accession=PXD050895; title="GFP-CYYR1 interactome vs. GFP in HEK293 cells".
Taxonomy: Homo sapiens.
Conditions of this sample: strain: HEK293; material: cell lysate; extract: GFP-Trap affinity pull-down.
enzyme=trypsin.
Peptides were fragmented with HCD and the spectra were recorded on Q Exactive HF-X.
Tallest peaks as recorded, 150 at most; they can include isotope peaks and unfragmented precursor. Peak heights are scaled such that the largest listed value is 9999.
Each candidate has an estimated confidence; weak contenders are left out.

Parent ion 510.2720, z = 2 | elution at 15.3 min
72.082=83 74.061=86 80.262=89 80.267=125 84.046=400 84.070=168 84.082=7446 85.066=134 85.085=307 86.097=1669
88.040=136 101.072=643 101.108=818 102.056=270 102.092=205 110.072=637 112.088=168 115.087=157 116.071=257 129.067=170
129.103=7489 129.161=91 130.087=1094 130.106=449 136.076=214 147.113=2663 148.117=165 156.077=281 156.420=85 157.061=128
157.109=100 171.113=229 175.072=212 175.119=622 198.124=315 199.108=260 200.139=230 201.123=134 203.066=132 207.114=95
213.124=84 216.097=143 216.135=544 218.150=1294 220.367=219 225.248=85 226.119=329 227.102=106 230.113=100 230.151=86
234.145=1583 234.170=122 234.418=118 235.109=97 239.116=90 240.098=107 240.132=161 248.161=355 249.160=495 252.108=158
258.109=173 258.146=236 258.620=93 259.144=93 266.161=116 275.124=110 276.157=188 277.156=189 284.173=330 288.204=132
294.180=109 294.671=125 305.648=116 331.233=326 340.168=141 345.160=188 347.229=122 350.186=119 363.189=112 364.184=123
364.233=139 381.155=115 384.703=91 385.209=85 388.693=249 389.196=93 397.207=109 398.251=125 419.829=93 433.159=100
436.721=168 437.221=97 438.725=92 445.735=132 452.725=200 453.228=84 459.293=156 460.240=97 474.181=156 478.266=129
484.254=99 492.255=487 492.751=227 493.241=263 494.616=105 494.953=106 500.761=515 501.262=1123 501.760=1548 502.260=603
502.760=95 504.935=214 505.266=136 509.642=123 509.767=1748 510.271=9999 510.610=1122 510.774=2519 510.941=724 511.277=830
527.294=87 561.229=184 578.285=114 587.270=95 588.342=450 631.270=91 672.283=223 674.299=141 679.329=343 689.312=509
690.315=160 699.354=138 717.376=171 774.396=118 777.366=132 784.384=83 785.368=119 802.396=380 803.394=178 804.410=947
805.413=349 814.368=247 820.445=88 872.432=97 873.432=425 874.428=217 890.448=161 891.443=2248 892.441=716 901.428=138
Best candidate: KSSEEQIAK [firm, 99%]
Modified residues: none
Elemental formula: C42H74N12O17
Calculated monoisotopic mass: 1018.5295 Da
Error: -0.0 ppm
Share of listed intensity explained: 71%
Precursor neutral mass: 1018.529 Da
Residues whose order the peaks leave open: none
Interpreted peaks: 84.046 is immonium E-H2O, 84.082 is immonium K-NH3, 85.085 is immonium K-NH3 13C, 86.097 is immonium L/I, 101.072 is immonium Q, 101.108 is a1, 102.056 is immonium E, 129.103 is y1-H2O, 130.087 is y1-NH3, 130.106 is y1-H2O 13C, 147.113 is y1, 148.117 is y1 13C, 198.124 is b2-H2O, 199.108 is b2-NH3, 200.139 is y2-H2O, 201.123 is y2-NH3, 216.135 is b2, 218.150 is y2, 230.151 is y4^2, 294.671 is y5^2, 331.233 is y3, 345.160 is b6^2, 350.186 is y6-H2O^2, 433.159 is int(SSEE), 459.293 is y4, 474.181 is int(SEEQ), 501.262 is precursor-H2O^2, 501.760 is precursor-NH3^2, 502.260 is precursor-NH3^2 13C, 502.760 is precursor-NH3^2 13C2, 510.271 is precursor^2, 510.774 is precursor^2 13C, 511.277 is precursor^2 13C2, 588.342 is y5, 672.283 is b6-NH3, 689.312 is b6, 690.315 is b6 13C, 717.376 is y6, 774.396 is a7, 784.384 is b7-H2O, 785.368 is b7-NH3, 802.396 is b7, 803.394 is b7 13C, 804.410 is y7, 805.413 is y7 13C, 873.432 is b8, 874.428 is b8 13C, 891.443 is y8, 892.441 is y8 13C